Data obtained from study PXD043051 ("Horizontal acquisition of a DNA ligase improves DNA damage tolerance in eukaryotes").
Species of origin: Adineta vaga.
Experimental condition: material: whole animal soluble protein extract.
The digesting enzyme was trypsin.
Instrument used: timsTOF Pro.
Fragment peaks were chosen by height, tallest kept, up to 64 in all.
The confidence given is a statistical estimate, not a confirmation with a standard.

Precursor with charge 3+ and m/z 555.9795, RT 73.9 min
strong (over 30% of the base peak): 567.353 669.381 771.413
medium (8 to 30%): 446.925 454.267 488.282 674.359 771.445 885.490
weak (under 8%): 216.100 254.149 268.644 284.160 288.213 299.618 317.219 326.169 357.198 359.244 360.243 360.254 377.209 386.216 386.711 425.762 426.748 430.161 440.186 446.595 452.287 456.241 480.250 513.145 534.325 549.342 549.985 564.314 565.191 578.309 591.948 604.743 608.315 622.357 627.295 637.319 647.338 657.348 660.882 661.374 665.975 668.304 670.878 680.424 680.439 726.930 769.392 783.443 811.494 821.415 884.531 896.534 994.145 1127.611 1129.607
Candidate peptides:
#1 TNLPIDKIPWEALR [0.99]
Mods: none; Share of listed intensity explained: 57%; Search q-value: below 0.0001; Measured neutral mass: 1664.917 Da; Order not fixed by the main ion series: T1-N2, P4-I5, D6-I8, A12-R14
Ions assigned: 359.244 = y3 | 488.282 = y4 | 674.359 = y5 | 771.413 = y6 | 386.216 = y6^2 | 1127.611 = y9 | 564.314 = y9^2 | 669.381 = y11^2 | 216.100 = b2 | 377.209 = y6-18^2 | 637.319 = b6-17 | 549.985 = precursor-18^3 | 326.169 = internal PID | 454.267 = internal PIDK | 567.353 = internal PIDKI